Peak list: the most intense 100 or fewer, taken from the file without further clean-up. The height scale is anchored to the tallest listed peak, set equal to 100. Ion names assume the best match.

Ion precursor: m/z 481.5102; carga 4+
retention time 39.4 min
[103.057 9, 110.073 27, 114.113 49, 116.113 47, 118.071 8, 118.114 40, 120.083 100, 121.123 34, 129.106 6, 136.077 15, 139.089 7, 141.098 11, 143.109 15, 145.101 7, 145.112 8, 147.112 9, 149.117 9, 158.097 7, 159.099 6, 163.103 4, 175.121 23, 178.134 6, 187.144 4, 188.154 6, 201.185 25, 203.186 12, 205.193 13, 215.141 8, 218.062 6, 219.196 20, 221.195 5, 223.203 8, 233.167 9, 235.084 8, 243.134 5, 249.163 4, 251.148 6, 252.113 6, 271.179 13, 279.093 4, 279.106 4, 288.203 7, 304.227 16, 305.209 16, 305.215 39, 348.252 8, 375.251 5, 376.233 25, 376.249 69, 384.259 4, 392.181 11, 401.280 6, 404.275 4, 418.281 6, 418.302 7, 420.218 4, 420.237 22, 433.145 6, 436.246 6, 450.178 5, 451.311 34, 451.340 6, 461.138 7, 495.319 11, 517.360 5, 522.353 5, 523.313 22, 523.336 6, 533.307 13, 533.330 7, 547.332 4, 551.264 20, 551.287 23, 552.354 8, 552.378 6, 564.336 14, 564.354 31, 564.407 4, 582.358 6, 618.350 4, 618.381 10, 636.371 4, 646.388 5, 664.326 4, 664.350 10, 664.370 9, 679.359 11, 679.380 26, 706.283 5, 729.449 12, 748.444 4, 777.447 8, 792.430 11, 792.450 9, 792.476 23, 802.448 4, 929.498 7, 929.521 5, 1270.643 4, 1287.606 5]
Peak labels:
175.121  y1 +R
288.203  y2 +I
401.280  y3 +I
564.354  y4 +Y
679.380  y5 +D
792.450  y6 +L
929.521  y7 +H
1287.606  y10 +EDN
376.249  b1 +[+304.2054]-A
523.313  b2 +F
271.179  y2-17
384.259  y3-17
547.332  y4-17
618.381  b3-18
348.252  a1
495.319  a2
392.181  LDY internal
110.073  imm(H)
136.077  imm(Y)
305.215  whole tag
114.113  tag reporter
116.113  tag reporter
118.114  tag reporter
Peptide: [+304.2054]-AFLEDNHLDYIIR
Match probability: 99%
PTMs: an iTRAQ 8-plex tag on the N-terminus; Calculated monoisotopic mass: 1922.0205 Da; Precursor mass error: -4.6 ppm; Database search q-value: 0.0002; Protein's organism: Felis catus; Observed mass: 1922.012 Da

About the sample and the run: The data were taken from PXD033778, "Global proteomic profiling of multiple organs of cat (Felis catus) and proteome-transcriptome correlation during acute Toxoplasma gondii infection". Derived from Felis catus. Conditions of this sample: time: 7 days post-infection. Protease: trypsin. Instrument of acquisition: TripleTOF 5600.